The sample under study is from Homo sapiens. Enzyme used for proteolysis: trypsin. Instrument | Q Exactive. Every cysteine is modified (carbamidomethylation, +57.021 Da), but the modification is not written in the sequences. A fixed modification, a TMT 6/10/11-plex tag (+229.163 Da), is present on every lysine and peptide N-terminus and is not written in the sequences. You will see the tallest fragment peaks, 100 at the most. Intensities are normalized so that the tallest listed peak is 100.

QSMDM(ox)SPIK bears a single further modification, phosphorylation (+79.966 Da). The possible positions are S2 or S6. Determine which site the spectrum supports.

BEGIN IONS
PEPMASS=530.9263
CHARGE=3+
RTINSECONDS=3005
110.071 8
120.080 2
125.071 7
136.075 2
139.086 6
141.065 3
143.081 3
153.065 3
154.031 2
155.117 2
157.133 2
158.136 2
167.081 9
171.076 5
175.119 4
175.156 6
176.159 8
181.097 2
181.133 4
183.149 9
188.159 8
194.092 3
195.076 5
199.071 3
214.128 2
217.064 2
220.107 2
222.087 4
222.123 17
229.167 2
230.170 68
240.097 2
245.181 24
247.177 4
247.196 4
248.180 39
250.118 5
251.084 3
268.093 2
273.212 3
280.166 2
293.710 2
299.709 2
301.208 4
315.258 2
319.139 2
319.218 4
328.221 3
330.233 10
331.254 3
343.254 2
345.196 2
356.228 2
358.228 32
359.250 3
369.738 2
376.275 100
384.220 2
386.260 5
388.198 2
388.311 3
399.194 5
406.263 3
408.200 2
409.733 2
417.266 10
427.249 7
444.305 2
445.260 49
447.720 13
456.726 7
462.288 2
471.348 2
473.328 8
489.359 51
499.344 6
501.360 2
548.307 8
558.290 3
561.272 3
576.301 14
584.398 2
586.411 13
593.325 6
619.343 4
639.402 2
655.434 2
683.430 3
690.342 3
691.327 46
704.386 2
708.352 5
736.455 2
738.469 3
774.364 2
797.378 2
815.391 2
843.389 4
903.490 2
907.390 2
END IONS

The site of modification is S6; the peptide is QSMDM(ox)S(ph)PIK. Fits S6, not S2: b(2) at 445.260, b(3) at 576.301 and b(4) at 691.327.

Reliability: 99%
Identified fragments: tag ion (230.170) | y(2)(2+) (245.181) | y(3)(2+) (293.710) | y(4)-H3PO4(2+) (328.221) | a(1) (330.233) | b(1) (358.228) | y(1)-NH3 (359.250) | y(1) (376.275) | a(2) (417.266) | b(2)-H2O (427.249) | b(2) (445.260) | y(2)-H2O (471.348) | y(2) (489.359) | a(3) (548.307) | b(3)-H2O (558.290) | b(3) (576.301) | y(3) (586.411) | y(4)-H3PO4 (655.434) | b(4) (691.327) | b(5)-CH4SO (774.364) | b(6)-H3PO4 (907.390)